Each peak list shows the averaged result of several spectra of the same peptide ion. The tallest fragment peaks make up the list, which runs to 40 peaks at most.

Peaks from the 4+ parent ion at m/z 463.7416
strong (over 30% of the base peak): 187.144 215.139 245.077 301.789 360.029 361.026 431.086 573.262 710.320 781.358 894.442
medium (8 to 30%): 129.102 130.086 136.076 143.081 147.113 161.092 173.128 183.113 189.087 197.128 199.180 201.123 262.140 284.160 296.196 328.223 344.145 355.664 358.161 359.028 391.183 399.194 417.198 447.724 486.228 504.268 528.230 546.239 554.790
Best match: STLDEVVTLLAHSSHDK
Reliability: firm, 99%
Calculated mass: 1850.9374 Da | Intensity explained: 74% | Backbone bonds with an ion: 13 of 16 | Protein: Signal transduction histidine-protein kinase BarA (barA, P0AEC5) | Organism: Escherichia coli | Stretches of unproven order: S1-T2, L3-D4
Peak labels: 129.102 y_1-H2O; 130.086 y_1-NH3; 147.113 y_1; 161.092 a_2; 173.128 internal VT-CO; 183.113 internal VT-H2O; 187.144 internal TL-CO; 189.087 b_2; 197.128 internal TL-H2O; 201.123 internal VT; 215.139 internal TL; 245.077 internal DE; 262.140 y_2; 284.160 b_3-H2O; 328.223 internal TLL; 344.145 internal DEV; 355.664 y_6++; 358.161 internal LDE; 391.183 y_7++; 399.194 y_3; 417.198 b_4; 447.724 y_8++; 486.228 y_4; 504.268 y_9++; 528.230 b_5-H2O; 546.239 b_5; 554.790 y_10++; 573.262 y_5; 710.320 y_6; 781.358 y_7; 894.442 y_8

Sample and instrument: The sample was sourced from Escherichia coli. Fragmentation type: HCD.